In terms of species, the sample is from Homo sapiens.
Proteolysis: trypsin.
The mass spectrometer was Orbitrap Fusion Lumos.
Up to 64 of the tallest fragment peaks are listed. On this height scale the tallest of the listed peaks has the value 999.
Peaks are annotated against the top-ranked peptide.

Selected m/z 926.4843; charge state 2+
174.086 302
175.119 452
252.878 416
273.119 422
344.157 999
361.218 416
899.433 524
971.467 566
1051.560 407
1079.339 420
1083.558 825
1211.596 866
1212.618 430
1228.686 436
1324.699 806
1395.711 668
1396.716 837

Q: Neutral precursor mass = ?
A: Neutral mass: 1850.954 Da; formula: (m/z − 1.00728) × 2.

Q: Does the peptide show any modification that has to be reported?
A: Yes, as follows: carbamidomethylation on C12.

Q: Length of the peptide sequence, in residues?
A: Length: 16 residues.

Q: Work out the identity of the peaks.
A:
344.157 b4
1211.596 y9
1396.716 y11 iso1
1083.558 y8
1324.699 y10
1395.711 y11
899.433 y6
175.119 y1
273.119 b3
174.086 a2

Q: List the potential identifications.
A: SNAALALQLAHC[Carbamidomethyl]WLQR (prob. 0.99)

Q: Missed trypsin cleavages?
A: None were missed.